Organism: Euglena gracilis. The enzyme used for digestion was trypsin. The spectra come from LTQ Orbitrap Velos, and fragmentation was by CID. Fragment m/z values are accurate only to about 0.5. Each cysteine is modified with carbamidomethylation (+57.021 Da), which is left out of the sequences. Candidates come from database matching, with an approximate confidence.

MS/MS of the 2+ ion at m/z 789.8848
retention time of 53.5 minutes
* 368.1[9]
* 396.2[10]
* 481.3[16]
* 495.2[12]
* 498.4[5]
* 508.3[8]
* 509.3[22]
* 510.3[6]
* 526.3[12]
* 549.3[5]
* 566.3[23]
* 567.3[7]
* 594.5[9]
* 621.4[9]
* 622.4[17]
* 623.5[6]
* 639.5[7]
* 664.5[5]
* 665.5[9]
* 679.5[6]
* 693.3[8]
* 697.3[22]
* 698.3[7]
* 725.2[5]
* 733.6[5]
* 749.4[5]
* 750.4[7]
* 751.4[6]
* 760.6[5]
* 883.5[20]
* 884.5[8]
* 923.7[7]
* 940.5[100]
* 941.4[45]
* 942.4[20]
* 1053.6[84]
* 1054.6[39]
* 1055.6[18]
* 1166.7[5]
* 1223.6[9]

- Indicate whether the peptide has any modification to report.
  No, nothing to report.

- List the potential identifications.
  IGANGILGVSMACCR
Probability correct: 99%
Runners-up: none

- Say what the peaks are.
  - b5-NH3, 396.2
- y3, 495.2
- a6, 498.4
- b6-H2O, 508.3
- b6-NH3, 509.3
- b6-NH3 isotope, 510.3
- b6, 526.3
- y4-NH3, 549.3
- y4, 566.3
- y4 isotope, 567.3
- b7-H2O, 621.4
- b7-NH3, 622.4
- b7-NH3 isotope, 623.5
- b7, 639.5
- b8-NH3, 679.5
- y5, 697.3
- y5 isotope, 698.3
- y14 2+, 733.6
- y7, 883.5
- y7 isotope, 884.5
- y8, 940.5
- y8 isotope, 941.4
- y9, 1053.6
- y9 isotope, 1054.6
- y10, 1166.7
- y11, 1223.6

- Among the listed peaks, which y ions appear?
  y3, y4, y5, y7, y8, y9, y10, y11 and y14.